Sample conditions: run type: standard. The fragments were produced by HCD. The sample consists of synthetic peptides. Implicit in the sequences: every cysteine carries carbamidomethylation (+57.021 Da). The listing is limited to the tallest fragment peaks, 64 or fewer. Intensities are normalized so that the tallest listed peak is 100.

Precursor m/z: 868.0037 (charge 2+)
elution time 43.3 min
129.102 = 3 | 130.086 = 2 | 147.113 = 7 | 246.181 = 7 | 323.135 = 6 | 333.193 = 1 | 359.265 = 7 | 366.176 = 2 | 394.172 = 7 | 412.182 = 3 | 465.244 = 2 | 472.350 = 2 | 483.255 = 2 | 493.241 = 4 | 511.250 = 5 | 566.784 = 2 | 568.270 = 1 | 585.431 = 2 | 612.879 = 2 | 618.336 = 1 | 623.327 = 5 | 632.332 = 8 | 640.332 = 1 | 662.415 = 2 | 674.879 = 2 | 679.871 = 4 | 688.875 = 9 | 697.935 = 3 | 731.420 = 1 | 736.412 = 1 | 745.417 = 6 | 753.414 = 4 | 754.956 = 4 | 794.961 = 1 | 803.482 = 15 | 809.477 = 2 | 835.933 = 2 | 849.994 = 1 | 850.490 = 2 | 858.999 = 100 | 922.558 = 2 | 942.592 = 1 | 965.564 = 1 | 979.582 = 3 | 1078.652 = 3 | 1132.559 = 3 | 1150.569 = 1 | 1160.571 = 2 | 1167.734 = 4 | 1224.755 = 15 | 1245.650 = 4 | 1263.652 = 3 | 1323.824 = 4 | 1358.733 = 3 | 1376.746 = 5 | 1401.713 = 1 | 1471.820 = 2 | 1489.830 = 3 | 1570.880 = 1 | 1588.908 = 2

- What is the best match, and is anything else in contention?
  - EPNAVGPKEVELILVK (confidence 99%)

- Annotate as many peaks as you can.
  129.102 [y1-18]; 130.086 [y1-17]; 147.113 [y1]; 246.181 [y2]; 323.135 [b3-18]; 359.265 [y3]; 394.172 [b4-18]; 412.182 [b4]; 472.350 [y4]; 483.255 [a5]; 493.241 [b5-18]; 511.250 [b5]; 566.784 [b11-18^2]; 568.270 [b6]; 585.431 [y5]; 612.879 [y11^2]; 623.327 [b12-18^2]; 632.332 [b12^2]; 662.415 [y12^2]; 679.871 [b13-18^2]; 688.875 [b13^2]; 697.935 [y13^2]; 736.412 [b14-18^2]; 745.417 [b14^2]; 754.956 [y14^2]; 803.482 [y15^2]; 858.999 [precursor-18^2]; 942.592 [y8]; 1132.559 [b11-18]; 1150.569 [b11]; 1167.734 [y10]; 1224.755 [y11]; 1245.650 [b12-18]; 1263.652 [b12]; 1323.824 [y12]; 1358.733 [b13-18]; 1376.746 [b13]; 1471.820 [b14-18]; 1489.830 [b14]; 1570.880 [b15-18]; 1588.908 [b15]

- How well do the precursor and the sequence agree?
  Compared with the calculated m/z (868.0036), the error amounts to +0.1 ppm.